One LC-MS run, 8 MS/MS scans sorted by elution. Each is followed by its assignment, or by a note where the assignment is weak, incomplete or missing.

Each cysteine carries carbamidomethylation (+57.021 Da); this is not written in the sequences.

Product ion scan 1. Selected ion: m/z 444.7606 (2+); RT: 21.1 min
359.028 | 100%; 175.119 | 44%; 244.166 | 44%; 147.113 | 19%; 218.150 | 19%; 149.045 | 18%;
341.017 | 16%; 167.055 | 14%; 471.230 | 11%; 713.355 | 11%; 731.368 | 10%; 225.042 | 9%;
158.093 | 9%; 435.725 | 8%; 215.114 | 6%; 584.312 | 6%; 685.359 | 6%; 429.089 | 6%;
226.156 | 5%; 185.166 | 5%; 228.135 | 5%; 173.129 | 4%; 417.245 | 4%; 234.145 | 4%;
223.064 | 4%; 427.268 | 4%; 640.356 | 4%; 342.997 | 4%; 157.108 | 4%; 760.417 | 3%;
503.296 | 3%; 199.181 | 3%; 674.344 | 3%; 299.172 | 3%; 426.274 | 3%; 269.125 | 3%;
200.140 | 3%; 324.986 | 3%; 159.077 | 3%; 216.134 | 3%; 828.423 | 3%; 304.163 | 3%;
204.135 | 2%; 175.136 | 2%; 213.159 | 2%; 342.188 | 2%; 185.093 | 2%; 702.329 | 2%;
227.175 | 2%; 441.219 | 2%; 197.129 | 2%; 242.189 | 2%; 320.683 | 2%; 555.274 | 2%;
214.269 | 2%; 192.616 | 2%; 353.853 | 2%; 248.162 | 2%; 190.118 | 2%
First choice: unassigned

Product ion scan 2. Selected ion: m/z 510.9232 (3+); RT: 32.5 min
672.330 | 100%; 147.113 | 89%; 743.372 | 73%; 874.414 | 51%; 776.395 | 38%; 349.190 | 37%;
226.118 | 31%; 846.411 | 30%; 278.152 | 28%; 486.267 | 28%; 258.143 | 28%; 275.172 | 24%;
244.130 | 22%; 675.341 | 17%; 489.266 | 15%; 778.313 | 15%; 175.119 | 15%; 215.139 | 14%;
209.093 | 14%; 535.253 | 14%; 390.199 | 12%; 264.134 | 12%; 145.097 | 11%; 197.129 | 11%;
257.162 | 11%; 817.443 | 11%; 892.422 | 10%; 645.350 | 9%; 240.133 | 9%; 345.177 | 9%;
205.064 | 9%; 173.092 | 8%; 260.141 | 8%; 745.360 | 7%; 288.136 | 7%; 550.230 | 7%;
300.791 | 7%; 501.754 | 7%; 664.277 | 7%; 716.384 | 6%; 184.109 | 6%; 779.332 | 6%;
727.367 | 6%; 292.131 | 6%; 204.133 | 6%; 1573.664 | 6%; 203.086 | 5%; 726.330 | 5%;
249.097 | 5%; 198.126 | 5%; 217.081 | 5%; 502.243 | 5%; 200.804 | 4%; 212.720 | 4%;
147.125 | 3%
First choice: not identified

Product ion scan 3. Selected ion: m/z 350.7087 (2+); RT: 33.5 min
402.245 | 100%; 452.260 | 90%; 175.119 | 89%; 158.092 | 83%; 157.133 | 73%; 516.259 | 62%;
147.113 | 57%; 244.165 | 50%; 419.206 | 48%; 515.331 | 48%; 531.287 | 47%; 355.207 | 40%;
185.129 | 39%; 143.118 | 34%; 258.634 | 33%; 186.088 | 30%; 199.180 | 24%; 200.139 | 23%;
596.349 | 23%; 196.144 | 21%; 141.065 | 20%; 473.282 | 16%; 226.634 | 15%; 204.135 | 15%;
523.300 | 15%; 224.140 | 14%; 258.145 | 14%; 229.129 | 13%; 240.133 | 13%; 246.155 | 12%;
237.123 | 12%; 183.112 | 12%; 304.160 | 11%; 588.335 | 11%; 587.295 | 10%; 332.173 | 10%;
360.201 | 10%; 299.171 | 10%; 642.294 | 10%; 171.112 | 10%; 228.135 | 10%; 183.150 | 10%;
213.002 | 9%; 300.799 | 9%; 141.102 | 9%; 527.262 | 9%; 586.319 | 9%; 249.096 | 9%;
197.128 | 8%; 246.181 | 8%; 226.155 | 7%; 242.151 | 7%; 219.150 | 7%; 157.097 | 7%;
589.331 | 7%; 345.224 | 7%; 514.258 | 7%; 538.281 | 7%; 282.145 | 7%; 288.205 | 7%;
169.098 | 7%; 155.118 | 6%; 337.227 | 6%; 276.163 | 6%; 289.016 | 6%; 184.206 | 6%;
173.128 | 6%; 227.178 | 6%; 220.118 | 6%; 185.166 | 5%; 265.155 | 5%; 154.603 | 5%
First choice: NAIGVAR [70%]
Identified fragments:
158.09 a2
175.12 y1
186.09 b2
228.14 int. GVA
229.13 y2-NH3
242.15 int. AIG
246.16 y2
282.15 b3-NH3
299.17 b3
345.22 y3
402.25 y4
515.33 y5

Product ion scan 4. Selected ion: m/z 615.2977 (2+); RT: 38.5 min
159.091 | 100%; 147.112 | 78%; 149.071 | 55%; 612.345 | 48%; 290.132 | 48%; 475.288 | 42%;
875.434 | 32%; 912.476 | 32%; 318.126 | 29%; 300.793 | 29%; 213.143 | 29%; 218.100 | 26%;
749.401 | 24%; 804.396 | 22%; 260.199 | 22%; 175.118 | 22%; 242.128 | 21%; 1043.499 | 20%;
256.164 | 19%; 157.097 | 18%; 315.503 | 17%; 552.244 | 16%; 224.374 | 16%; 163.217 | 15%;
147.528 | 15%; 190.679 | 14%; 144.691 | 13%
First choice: WMYHHSQLK [99%]
Monoisotopic mass: 1228.5811 Da; Bond coverage: 7 of 8; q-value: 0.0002
Identified fragments:
147.11 y1
159.09 immonium W
260.20 y2
290.13 a2
318.13 b2
475.29 y4
612.35 y5
749.40 y6
912.48 y7
1043.50 y8

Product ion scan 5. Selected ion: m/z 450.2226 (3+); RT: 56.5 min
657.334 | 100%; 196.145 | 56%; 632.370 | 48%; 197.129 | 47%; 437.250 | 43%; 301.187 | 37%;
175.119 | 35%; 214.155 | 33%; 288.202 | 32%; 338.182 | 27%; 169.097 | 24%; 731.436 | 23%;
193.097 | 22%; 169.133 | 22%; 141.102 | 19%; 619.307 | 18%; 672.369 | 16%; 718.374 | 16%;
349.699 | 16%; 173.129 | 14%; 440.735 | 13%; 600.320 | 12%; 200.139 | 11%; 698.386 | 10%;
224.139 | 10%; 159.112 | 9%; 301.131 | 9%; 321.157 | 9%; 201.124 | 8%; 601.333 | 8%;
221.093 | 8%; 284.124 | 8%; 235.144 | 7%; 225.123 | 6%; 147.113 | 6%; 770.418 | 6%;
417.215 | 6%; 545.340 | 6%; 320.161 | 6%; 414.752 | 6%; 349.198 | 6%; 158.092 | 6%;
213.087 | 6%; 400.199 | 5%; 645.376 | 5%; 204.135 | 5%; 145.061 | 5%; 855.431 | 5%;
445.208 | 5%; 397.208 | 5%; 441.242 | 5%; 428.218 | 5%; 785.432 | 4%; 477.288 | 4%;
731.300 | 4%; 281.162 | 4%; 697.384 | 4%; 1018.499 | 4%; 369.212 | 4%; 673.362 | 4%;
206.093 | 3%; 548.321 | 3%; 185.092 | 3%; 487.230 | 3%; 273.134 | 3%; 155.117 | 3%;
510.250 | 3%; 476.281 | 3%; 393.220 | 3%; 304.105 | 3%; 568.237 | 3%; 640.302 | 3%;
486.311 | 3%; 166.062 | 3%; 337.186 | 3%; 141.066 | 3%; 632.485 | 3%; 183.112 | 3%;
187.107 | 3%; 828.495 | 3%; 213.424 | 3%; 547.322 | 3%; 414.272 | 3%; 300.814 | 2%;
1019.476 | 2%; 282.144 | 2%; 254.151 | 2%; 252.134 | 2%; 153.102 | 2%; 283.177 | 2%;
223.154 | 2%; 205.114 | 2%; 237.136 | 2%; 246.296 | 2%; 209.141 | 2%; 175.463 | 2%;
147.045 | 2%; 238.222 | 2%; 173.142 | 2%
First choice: GSSVYHVSEDLR [90%]
Monoisotopic mass: 1347.6419 Da; Bond coverage: 7 of 11; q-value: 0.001
Identified fragments:
145.06 b2
158.09 y1-NH3
175.12 y1
288.20 y2
428.22 y7^2+
619.31 y5
718.37 y6
855.43 y7
1018.50 y8

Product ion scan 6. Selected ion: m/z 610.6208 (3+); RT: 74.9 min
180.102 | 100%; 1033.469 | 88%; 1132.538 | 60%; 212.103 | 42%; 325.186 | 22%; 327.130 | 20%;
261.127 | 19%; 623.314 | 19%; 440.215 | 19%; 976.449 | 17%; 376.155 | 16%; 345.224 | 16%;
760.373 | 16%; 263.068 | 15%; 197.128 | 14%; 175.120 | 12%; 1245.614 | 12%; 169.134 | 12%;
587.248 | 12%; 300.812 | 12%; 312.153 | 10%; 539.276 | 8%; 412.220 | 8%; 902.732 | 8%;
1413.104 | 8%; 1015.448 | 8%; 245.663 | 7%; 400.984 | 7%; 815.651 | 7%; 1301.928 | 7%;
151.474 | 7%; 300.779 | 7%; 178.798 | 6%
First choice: unidentified
Some peaks fit a peptide that may have been co-isolated: IM[Oxidation]DPNIVGSEHYDVAR/3 at m/z 611.29, with y1 175.12, b2 261.13, y3 345.22, b3 376.16, b5 587.25, y5 623.31, y6 760.37, y8 976.45, y9 1033.47, y10 1132.54, y11 1245.61

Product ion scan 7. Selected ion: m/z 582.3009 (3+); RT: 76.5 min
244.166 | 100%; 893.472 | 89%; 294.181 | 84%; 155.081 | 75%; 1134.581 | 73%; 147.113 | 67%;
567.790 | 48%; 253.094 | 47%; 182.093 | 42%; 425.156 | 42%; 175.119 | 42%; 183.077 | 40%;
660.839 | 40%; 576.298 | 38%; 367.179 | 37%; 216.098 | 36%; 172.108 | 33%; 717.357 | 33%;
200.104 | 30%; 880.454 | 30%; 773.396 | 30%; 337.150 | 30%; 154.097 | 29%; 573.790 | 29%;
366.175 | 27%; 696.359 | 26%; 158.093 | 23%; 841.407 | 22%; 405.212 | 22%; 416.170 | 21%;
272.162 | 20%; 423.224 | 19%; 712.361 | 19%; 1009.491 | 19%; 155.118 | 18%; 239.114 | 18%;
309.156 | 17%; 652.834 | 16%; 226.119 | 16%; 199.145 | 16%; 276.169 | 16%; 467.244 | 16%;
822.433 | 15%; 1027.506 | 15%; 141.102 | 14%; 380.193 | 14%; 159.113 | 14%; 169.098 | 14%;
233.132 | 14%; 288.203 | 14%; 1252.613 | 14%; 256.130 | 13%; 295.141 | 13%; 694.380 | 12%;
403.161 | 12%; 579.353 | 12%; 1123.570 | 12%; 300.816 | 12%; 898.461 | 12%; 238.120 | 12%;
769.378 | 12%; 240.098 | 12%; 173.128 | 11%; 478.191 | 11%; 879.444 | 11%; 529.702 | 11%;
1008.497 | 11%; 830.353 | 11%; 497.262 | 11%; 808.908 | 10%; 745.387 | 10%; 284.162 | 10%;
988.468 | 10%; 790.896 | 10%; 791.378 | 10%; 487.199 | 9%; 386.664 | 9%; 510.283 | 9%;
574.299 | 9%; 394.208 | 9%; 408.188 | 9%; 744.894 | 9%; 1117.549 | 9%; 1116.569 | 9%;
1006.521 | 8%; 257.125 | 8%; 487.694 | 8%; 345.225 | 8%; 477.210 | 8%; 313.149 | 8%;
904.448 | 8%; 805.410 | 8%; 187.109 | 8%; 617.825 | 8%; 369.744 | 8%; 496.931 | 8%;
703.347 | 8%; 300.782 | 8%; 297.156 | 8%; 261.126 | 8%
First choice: QAGPASVPLRTEDEFK [99%]
Monoisotopic mass: 1743.8792 Da; Bond coverage: 9 of 15; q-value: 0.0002
Identified fragments:
147.11 y1
172.11 a2
182.09 b2-H2O
183.08 b2-NH3
200.10 b2
226.12 int. AGP
238.12 int. PAS-H2O
239.11 b3-H2O
240.10 b3-NH3
256.13 int. PAS
257.13 b3
276.17 y2-H2O
284.16 int. SVP
294.18 y2
297.16 int. AGPA
313.15 int. GPAS
337.15 b4-NH3
405.21 y3-H2O
408.19 b5-NH3
423.22 y3
496.93 y13^3+
497.26 y13^3+ isotope
567.79 y9^2+
576.30 prec-H2O^3+
652.83 b13-H2O^2+
660.84 y11^2+
696.36 y12^2+
712.36 int. PLRTED
717.36 b14-H2O^2+
744.89 y13^2+
773.40 y14^2+
790.90 b15-H2O^2+
791.38 b15-NH3^2+
808.91 y15^2+
1116.57 y9-H2O
1117.55 y9-NH3
1134.58 y9

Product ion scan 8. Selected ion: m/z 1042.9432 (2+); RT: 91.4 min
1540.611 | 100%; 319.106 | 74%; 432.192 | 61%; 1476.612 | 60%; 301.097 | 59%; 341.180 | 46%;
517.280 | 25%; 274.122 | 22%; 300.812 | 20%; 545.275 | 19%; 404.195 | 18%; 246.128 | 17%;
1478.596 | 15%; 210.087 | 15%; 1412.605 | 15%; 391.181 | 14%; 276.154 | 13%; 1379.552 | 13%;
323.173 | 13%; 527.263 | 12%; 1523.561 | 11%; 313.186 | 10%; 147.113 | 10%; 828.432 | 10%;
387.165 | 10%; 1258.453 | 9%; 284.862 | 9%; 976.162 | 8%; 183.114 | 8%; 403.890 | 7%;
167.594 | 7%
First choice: GTCILPSVNDM[Oxidation]M[Oxidation]DDIDEK [90%]
Monoisotopic mass: 2083.8748 Da; Bond coverage: 7 of 17; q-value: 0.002
Identified fragments:
147.11 y1
246.13 int. CI-CO
274.12 int. CI
276.15 y2
301.10 b3-H2O
319.11 b3
391.18 y3
404.20 a4
432.19 b4
517.28 a5
527.26 b5-H2O
545.28 b5
828.43 b8
1379.55 y12-CH4SO
1476.61 y13-CH4SO
1540.61 y13

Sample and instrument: The sample analysed here came from Rattus norvegicus. Conditions of this sample: strain: Sprague-Dawley; material: liver; treatment: none (standard diet alone); dose: 0 mg/kg body weight; medium: standard diet; time: 12 weeks. Cleavage enzyme: trypsin. Spectra from Q Exactive, fragmentation method HCD.